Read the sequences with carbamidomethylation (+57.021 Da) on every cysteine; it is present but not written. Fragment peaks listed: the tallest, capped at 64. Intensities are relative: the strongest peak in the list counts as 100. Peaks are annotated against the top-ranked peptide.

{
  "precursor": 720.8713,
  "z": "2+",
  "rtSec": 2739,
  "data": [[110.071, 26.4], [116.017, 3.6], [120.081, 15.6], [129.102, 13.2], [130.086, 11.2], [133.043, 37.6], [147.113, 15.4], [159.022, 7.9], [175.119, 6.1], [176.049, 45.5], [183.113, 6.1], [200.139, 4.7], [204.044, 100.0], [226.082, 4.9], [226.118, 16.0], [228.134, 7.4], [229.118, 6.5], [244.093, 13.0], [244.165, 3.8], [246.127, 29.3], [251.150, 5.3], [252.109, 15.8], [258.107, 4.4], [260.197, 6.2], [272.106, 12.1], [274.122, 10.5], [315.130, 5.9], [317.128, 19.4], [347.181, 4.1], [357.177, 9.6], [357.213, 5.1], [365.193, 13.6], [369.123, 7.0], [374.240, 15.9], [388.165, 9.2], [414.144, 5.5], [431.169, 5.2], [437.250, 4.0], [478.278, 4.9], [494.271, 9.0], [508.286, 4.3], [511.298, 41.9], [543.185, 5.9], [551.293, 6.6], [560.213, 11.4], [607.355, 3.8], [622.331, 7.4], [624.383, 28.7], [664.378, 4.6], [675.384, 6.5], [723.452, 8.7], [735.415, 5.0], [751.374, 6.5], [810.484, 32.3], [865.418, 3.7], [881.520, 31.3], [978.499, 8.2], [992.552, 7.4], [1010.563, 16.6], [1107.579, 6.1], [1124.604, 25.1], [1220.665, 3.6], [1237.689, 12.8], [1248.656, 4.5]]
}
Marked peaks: 204.044 = b1 | 176.049 = a1 | 511.298 = y4 | 133.043 = immonium C(cam) | 810.484 = y7 | 881.520 = y8 | 624.383 = y5 | 110.071 = immonium H | 1124.604 = y10 | 317.128 = b2 | 1010.563 = y9 | 374.240 = y3 | 252.109 = internal HN | 147.113 = y1 | 365.193 = internal LHN | 129.102 = y1-H2O | 244.093 = internal NE | 1237.689 = y11 | 560.213 = b4 | 130.086 = y1-NH3 | 357.177 = internal LNE | 494.271 = y4-NH3 | 723.452 = y6 | 228.134 = internal LN | 992.552 = y9-H2O | 260.197 = y2 | 1107.579 = y10-NH3 | 543.185 = b4-NH3 | 315.130 = internal NEA | 414.144 = b3-NH3 | 251.150 = internal LH | 431.169 = b3 | 357.213 = y3-NH3 | 478.278 = internal LHNL | 226.082 = internal NE-H2O | 200.139 = internal LN-CO | 437.250 = internal SVLH | 607.355 = y5-NH3 | 1220.665 = y11-NH3
Best match: (carb)-CLNEASVLHNLK
Reliability: very strong
Other possibilities: none
Modified residues: carbamylation on the N-terminus
Chemical formula: C60H101N19O20S
Calculated mass: 1439.7191 Da
Mass error: +6.2 ppm
Bonds covered: 11 of 11
Neutral mass: 1439.728 Da

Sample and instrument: Sample organism: Homo sapiens. Experimental condition: clinical group: histologically normal; time: adult; material: lung; extract: basic reversed-phase peptide fractionation; method: basic reversed-phase fractionation, LTQ Orbitrap Velos; fraction: 11. The spectra were recorded with HCD fragmentation.